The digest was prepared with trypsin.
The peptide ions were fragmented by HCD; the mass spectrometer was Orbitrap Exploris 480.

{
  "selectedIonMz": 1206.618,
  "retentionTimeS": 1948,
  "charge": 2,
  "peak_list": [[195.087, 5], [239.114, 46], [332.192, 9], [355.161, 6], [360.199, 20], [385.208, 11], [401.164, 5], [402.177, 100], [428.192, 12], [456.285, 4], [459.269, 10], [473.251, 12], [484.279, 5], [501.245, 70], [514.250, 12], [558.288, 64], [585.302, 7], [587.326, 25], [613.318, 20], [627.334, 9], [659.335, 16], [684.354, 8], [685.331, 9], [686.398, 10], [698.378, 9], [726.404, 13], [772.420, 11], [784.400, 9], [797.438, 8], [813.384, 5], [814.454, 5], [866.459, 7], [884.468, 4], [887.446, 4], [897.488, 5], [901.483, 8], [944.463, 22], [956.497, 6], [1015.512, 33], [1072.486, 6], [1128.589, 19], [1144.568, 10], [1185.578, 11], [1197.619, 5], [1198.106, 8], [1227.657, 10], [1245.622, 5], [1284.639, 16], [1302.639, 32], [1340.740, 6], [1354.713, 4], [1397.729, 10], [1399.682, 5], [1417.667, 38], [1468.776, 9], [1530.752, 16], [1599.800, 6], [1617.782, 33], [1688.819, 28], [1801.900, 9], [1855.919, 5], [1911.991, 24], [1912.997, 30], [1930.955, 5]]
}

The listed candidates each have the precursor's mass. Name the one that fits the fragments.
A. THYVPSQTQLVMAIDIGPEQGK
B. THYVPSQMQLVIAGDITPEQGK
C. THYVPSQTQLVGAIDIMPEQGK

Option: B; peptide: THYVPSQMQLVIAGDITPEQGK. Tally of matched b and y ions: 9 for A, 21 for B and 9 for C.

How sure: 99%
Explained peaks: b2+ = 239.114; y3+ = 332.192; PEQ internal = 355.161; b3+ = 402.177; a4+ = 473.251; b4+ = 501.245; y5+ = 558.288; y6+ = 659.335; b6+ = 685.331; y7+ = 772.420; b7+ = 813.384; y8+ = 887.446; y9+ = 944.463; y18++ = 956.497; y10+ = 1015.512; b9+ = 1072.486; y11+ = 1128.589; b10+ = 1185.578; parent-H2O++ = 1197.619; parent-NH3++ = 1198.106; y12+ = 1227.657; b11+ = 1284.639; y13+ = 1340.740; b12+ = 1397.729; y18+ = 1911.991; y18+ isotope = 1912.997
Likely co-fragmented peptide: VLGDVEIASLDGTENSQVGAVGGAR [z=2] - y4+ = 360.199; b4+ = 385.208; y5+ = 459.269; b5+ = 484.279; y7+ = 587.326; b6+ = 613.318; y8+ = 686.398; b7+ = 726.404; b8+ = 797.438; y9+ = 814.454; b9+ = 884.468; y10+ = 901.483; y12+ = 1144.568; y13+ = 1245.622; y14+ = 1302.639; y15+ = 1417.667; y16+ = 1530.752; y17+ = 1617.782; y18+ = 1688.819; y19+ = 1801.900; y20+ = 1930.955